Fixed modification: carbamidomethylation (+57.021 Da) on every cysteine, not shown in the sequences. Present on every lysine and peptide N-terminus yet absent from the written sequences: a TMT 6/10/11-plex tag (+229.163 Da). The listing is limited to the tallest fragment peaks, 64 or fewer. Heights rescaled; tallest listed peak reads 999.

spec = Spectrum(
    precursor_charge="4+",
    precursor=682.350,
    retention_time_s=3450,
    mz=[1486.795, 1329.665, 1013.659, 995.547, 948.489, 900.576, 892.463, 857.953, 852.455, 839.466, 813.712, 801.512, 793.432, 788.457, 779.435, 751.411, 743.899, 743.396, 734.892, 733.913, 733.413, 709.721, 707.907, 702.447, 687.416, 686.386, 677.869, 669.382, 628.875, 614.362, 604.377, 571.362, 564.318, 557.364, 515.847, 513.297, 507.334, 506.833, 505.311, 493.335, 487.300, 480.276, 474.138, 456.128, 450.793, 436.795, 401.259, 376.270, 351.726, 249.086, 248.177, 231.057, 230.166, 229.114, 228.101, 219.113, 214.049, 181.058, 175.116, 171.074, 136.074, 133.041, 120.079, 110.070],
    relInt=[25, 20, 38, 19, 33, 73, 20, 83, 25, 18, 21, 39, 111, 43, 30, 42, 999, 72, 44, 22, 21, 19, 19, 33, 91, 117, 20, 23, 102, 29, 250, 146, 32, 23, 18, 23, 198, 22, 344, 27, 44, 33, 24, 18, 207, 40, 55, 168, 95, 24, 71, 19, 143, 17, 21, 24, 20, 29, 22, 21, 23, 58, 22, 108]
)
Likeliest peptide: KDVVIQDDDVECTM(+15.99)VEK (prob. 99%)
Modified residues: oxidation on M14
Elemental formula: C107[13C]12H199N24[15N]3O40S2
Monoisotopic mass: 2725.4123 Da
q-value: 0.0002
Neutral mass: 2725.371 Da
Order taken from the database: K1-D2
Fragment ions: y1 at 376.27 | y2 at 505.31 | y3 at 604.38 | y4 at 751.41 | y5 at 852.46 | b2 at 702.45 | b2++ at 351.73 | b3 at 801.51 | b3++ at 401.26 | b4 at 900.58 | b4++ at 450.79 | b5 at 1013.66 | b5++ at 507.33 | b6++ at 571.36 | b7++ at 628.88 | b8++ at 686.39 | b9 at 1486.80 | b9++ at 743.90 | b10++ at 793.43 | b11++ at 857.95 | y2-H2O at 487.30 | y4-CH4SO at 687.42 | y5-CH4SO at 788.46 | y6-CH4SO at 948.49 | b8-NH3++ at 677.87 | b9-H2O++ at 734.89 | internal VE at 229.11 | internal DD at 231.06 | internal TM(+15.99) at 249.09 | internal QDDD at 474.14 | imm. C(cam) at 133.04 | intact tag at 230.17

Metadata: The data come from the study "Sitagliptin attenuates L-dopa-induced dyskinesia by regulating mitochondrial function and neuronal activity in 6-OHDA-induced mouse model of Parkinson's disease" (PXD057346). Sample origin: Mus musculus. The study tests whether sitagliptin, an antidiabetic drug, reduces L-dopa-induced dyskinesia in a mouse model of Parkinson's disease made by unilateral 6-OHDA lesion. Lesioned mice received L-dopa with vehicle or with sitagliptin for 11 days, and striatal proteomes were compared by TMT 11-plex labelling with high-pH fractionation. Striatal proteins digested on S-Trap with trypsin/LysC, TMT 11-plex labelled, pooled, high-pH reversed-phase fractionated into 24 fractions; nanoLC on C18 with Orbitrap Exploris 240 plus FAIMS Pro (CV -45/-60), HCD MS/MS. Recorded for this sample: run type: fraction series; material: striatum; mixed conditions: vehicle + L-dopa and sitagliptin + L-dopa; fraction: fraction 07. Proteolytic enzyme: trypsin. Instrument: Orbitrap Exploris 240 (fragmentation by HCD).